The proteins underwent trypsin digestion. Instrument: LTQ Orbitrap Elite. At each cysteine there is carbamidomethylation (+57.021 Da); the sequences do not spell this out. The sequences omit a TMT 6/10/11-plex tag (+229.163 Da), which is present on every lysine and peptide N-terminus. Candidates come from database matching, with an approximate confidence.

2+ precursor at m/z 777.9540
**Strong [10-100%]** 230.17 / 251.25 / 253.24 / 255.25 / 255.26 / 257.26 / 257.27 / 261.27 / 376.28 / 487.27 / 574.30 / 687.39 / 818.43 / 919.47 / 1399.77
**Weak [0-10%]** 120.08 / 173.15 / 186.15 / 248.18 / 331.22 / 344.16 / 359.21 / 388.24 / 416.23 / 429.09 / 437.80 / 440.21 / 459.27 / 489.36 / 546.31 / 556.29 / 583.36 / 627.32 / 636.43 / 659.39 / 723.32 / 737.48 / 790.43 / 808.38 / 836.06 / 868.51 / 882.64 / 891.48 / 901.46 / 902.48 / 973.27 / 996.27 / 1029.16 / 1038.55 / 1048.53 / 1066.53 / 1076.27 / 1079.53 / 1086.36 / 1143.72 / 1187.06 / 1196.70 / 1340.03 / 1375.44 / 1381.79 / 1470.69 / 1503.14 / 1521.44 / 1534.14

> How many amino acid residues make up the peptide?
Number of residues: 10.

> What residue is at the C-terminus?
Lysine [K].

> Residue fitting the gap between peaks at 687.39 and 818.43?
Taking the difference yields 131.04, in agreement with methionine (M), residue mass 131.04.

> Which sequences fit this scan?
EGASLMTFLK
Posterior probability: 99%

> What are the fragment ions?
376.28 is y1, 489.36 is y2, 636.43 is y3, 737.48 is y4, 868.51 is y5, 1196.70 is y9, 359.21 is b1, 416.23 is b2, 487.27 is b3, 574.30 is b4, 687.39 is b5, 818.43 is b6, 919.47 is b7, 1066.53 is b8, 556.29 is b4-H2O, 901.46 is b7-H2O, 1048.53 is b8-H2O, 331.22 is a1, 388.24 is a2, 459.27 is a3, 546.31 is a4, 659.39 is a5, 790.43 is a6, 891.48 is a7, 1038.55 is a8, 120.08 is F immonium, 230.17 is cleaved tag

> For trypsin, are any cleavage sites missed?
None were missed.

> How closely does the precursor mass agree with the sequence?
The calculated m/z comes out at 777.9519, for an error of +2.7 ppm.